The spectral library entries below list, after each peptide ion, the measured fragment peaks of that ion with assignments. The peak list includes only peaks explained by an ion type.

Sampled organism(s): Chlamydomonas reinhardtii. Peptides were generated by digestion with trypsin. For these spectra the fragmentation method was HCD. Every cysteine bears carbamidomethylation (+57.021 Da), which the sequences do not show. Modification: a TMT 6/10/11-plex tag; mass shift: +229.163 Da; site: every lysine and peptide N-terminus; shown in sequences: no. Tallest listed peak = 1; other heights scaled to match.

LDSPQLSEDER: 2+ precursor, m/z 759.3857
```text
304.160 <1.000> (y2)
230.169 <0.703> (cleaved tag)
458.278 <0.535> (b2)
175.118 <0.456> (y1)
1060.485 <0.354> (y9)
770.422 <0.240> (b5)
1214.603 <0.190> (b9)
343.252 <0.151> (b1)
545.310 <0.135> (b3)
1175.511 <0.107> (y10)
315.257 <0.106> (a1)
158.092 <0.091> (y1-NH3)
973.456 <0.082> (y8)
226.118 <0.081> (internal PQ)
112.087 <0.078> (imm R-NH3)
883.507 <0.064> (b6)
286.149 <0.061> (y2-H2O)
419.186 <0.061> (y3)
855.508 <0.040> (a6)
517.316 <0.037> (a3)
287.134 <0.037> (y2-NH3)
742.426 <0.029> (a5)
970.533 <0.026> (b7)
750.372 <0.023> (prec-H2O²⁺)
```
Confidence in the match: almost certain

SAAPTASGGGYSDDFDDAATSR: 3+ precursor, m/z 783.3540
```text
459.274 <1.000> (b3)
136.075 <0.884> (imm Y)
505.270 <0.453> (y5)
657.373 <0.305> (b5)
620.296 <0.296> (y6)
1199.475 <0.281> (y11)
882.390 <0.254> (y8)
986.506 <0.249> (b10)
388.237 <0.234> (b2)
639.363 <0.229> (b5-H2O)
728.411 <0.219> (b6)
997.418 <0.183> (y9)
735.324 <0.179> (y7)
175.118 <0.165> (y1)
1112.444 <0.136> (y10)
363.197 <0.125> (y3)
434.234 <0.121> (y4)
815.442 <0.119> (b7)
431.280 <0.102> (a3)
700.415 <0.095> (a6)
262.149 <0.082> (y2)
872.462 <0.079> (b8)
929.482 <0.079> (b9)
317.201 <0.078> (b1)
120.080 <0.077> (imm F)
230.169 <0.076> (cleaved tag)
629.382 <0.061> (a5)
318.091 <0.057> (internal SDD)
263.101 <0.054> (internal DF)
245.123 <0.051> (y2-NH3)
378.127 <0.050> (internal DDF)
202.081 <0.048> (internal SGG)
251.101 <0.044> (internal YS)
710.401 <0.043> (b6-H2O)
259.102 <0.042> (internal SGGG)
360.242 <0.040> (a2)
158.092 <0.039> (y1-NH3)
346.171 <0.037> (y3-NH3)
797.432 <0.036> (b7-H2O)
787.449 <0.035> (a7)
203.065 <0.034> (internal SD)
235.107 <0.033> (internal DF-CO)
556.328 <0.033> (b4)
1181.465 <0.032> (y11-H2O)
145.060 <0.032> (internal SG)
223.107 <0.031> (internal YS-CO)
```
Confidence in the match: almost certain

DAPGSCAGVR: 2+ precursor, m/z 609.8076
```text
874.415 <1.000> (y9)
345.195 <0.565> (b1)
175.118 <0.530> (y1)
803.380 <0.434> (y8)
416.232 <0.282> (b2)
945.426 <0.265> (b8)
230.169 <0.254> (cleaved tag)
388.237 <0.252> (a2)
158.092 <0.168> (y1-NH3)
657.335 <0.131> (b5)
817.367 <0.117> (b6)
600.800 <0.107> (prec-H2O²⁺)
888.404 <0.097> (b7)
570.306 <0.094> (b4)
112.087 <0.052> (imm R-NH3)
1044.486 <0.045> (b9)
133.042 <0.041> (imm C(cam))
856.401 <0.039> (y9-H2O)
314.181 <0.038> (y3-NH3)
639.322 <0.037> (b5-H2O)
789.370 <0.036> (a6)
706.327 <0.035> (y7)
786.352 <0.031> (y8-NH3)
927.417 <0.030> (b8-H2O)
331.209 <0.025> (y3)
```
Confidence in the match: almost certain

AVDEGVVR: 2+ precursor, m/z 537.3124
```text
175.119 <1.000> (y1)
230.170 <0.744> (cleaved tag)
559.318 <0.632> (y5)
701.365 <0.630> (b5)
515.302 <0.455> (b3)
800.434 <0.398> (b6)
430.276 <0.269> (y4)
772.439 <0.229> (a6)
112.087 <0.197> (imm R-NH3)
158.092 <0.171> (y1-NH3)
301.207 <0.159> (b1)
644.343 <0.127> (b4)
257.159 <0.115> (y2-NH3)
400.274 <0.111> (b2)
273.211 <0.101> (a1)
674.344 <0.081> (y6)
773.414 <0.075> (y7)
899.498 <0.040> (b7)
541.308 <0.040> (y5-H2O)
157.108 <0.033> (y1-H2O)
274.187 <0.029> (y2)
```
Confidence in the match: almost certain

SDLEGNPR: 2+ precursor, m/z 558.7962
```text
255.144 <1.000> (y2-NH3)
432.228 <0.861> (b2)
230.170 <0.843> (cleaved tag)
845.417 <0.741> (b6)
685.359 <0.666> (y6)
175.118 <0.645> (y1)
443.235 <0.594> (y4)
272.170 <0.529> (y2)
731.376 <0.490> (b5)
674.352 <0.477> (b4)
545.311 <0.306> (b3)
112.087 <0.285> (imm R-NH3)
817.420 <0.276> (a6)
158.092 <0.266> (y1-NH3)
800.389 <0.264> (y7)
646.361 <0.072> (a4)
```
Confidence in the match: almost certain